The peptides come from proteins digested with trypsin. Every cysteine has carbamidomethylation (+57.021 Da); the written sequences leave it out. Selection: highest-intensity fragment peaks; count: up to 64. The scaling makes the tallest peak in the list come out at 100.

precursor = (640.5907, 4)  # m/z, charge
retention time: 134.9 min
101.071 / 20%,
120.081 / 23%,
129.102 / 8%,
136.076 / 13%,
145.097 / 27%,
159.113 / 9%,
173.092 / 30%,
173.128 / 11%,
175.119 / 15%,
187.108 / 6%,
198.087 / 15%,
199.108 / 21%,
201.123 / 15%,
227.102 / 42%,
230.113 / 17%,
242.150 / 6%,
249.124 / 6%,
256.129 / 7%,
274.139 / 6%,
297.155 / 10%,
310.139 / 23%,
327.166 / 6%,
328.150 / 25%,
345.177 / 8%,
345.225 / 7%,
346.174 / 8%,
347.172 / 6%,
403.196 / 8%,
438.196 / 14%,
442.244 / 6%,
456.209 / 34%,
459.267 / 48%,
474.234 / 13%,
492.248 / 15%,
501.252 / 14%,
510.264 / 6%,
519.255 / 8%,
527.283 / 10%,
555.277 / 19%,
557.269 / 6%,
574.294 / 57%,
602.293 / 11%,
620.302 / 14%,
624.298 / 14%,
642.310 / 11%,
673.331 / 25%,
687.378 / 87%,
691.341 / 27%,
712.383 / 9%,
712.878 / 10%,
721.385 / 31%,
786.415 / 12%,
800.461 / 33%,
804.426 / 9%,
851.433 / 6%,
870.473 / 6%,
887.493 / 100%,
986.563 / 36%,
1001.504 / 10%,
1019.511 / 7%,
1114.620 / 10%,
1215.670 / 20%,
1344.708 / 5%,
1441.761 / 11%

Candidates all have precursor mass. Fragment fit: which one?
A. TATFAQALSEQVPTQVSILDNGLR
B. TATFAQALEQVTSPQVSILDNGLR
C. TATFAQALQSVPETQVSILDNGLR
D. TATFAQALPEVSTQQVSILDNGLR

It's C: TATFAQALQSVPETQVSILDNGLR.

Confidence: firm
Assignments: 101.071 Imm-Q; 120.081 Imm-F; 145.097 a2; 159.113 SV-CO internal; 173.092 b2; 173.128 SI-CO internal; 175.119 y1; 187.108 SV internal; 199.108 PE-CO internal; 201.123 SI internal; 227.102 PE internal; 230.113 TQ internal; 242.150 LQ internal; 249.124 TF internal; 256.129 b3-H2O; 274.139 b3; 310.139 PET-H2O internal; 328.150 PET internal; 345.225 y3; 347.172 FAQ internal; 403.196 b4-H2O; 442.244 y4-NH3; 456.209 PETQ internal; 459.267 y4; 474.234 b5-H2O; 492.248 b5; 555.277 PETQV internal; 557.269 y5-NH3; 574.294 y5; 602.293 b6-H2O; 620.302 b6; 642.310 PETQVS internal; 673.331 b7-H2O; 687.378 y6; 691.341 b7; 712.383 y13-H2O(2+); 712.878 y13-NH3(2+); 721.385 y13(2+); 786.415 b8-H2O; 800.461 y7; 804.426 b8; 870.473 y8-NH3; 887.493 y8; 986.563 y9; 1001.504 b10-H2O; 1019.511 b10; 1114.620 y10; 1215.670 y11; 1344.708 y12; 1441.761 y13